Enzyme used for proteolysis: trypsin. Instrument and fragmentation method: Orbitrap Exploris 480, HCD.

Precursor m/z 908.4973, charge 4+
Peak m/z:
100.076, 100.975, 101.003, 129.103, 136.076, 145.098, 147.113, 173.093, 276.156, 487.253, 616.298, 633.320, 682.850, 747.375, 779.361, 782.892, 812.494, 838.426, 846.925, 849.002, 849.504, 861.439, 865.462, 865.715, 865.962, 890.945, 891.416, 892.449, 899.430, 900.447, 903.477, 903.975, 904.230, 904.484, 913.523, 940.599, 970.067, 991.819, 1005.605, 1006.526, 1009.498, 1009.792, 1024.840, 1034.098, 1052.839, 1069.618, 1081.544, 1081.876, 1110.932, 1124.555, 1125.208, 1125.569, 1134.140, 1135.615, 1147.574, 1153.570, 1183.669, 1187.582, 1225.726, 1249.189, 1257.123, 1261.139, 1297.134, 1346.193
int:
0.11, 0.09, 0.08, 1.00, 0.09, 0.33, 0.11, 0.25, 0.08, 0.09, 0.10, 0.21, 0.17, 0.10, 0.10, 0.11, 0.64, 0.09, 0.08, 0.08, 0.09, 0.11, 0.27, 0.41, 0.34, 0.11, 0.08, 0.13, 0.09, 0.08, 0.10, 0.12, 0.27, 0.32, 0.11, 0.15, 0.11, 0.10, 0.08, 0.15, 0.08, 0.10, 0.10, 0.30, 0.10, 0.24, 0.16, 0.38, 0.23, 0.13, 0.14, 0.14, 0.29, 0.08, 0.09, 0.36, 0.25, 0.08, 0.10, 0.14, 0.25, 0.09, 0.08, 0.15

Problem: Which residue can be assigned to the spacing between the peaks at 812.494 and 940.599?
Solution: Taking the difference yields 128.105, in agreement with lysine (K), residue mass 128.095.

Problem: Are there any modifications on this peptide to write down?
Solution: No.

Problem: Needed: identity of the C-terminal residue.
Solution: Lysine [K].

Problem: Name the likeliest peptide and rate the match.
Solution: TAKGEEYLNKMVEAGALETKEIDAVKPGLGLVEK (0.99)

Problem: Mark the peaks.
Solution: 129.103 (y1-H2O), 136.076 (imm. Y), 145.098 (a2), 147.113 (y1), 173.093 (b2), 276.156 (y2), 487.253 (b5), 616.298 (b6), 633.320 (b11++), 682.850 (b12++), 747.375 (b13++), 779.361 (b7), 782.892 (b14++), 812.494 (y8), 846.925 (b16++), 849.002 (y16++), 849.504 (y16++ isotope), 892.449 (b8), 904.230 (precursor-NH3++++), 904.484 (precursor-NH3++++ isotope), 913.523 (y17++), 940.599 (y9), 970.067 (y18++), 1009.498 (b19-H2O++), 1034.098 (y20++), 1069.618 (y21++), 1110.932 (y31+++), 1134.140 (y22++), 1183.669 (y23++), 1225.726 (y12), 1249.189 (y24++), 1261.139 (b23++), 1346.193 (b25++)

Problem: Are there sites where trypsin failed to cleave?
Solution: 3 left uncut: after K3, K10 and K20.

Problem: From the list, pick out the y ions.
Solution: y1, y2, y8, y9, y12, y16, y17, y18, y20, y21, y22, y23, y24 and y31.

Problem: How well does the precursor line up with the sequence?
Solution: Referenced to the computed m/z of 908.4879, the error is +10.3 ppm.

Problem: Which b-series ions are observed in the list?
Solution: b2, b5, b6, b7, b8, b11, b12, b13, b14, b16, b23 and b25.